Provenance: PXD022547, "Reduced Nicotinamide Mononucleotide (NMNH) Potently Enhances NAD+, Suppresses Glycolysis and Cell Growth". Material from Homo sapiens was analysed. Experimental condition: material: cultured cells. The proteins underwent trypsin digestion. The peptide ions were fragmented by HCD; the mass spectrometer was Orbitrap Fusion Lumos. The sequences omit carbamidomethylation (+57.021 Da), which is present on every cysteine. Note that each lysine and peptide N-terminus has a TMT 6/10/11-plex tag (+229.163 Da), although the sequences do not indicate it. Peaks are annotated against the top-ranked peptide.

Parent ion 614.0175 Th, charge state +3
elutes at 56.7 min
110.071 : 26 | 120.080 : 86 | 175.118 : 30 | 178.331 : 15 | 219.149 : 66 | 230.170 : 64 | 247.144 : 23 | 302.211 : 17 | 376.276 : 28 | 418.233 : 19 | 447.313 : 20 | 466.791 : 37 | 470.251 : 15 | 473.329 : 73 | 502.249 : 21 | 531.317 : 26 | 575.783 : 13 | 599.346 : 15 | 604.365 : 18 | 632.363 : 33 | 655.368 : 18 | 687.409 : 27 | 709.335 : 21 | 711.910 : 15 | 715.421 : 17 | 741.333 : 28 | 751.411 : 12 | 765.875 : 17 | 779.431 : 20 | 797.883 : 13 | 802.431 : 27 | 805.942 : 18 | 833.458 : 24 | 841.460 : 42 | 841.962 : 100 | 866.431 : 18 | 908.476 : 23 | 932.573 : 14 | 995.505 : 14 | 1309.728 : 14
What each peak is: {"120.080": "F immonium", "175.118": "y1", "230.170": "cleaved tag", "302.211": "y3++", "418.233": "b2", "466.791": "y6++", "531.317": "b3", "604.365": "a4", "632.363": "b4", "655.368": "y9++", "711.910": "y10++", "779.431": "b5", "908.476": "b6", "932.573": "y6", "995.505": "b7", "1309.728": "y9"}
Best hit: GMITFESIEKAR
Estimated probability: 99%
Runners-up: none found
Molecular formula: C76[13C]8H140N18[15N]2O23S
Calculated mass: 1839.0330 Da
Precursor error: -1.3 ppm
Cleavages seen: 8 of 11
Species: Homo sapiens
Measured neutral mass: 1839.031 Da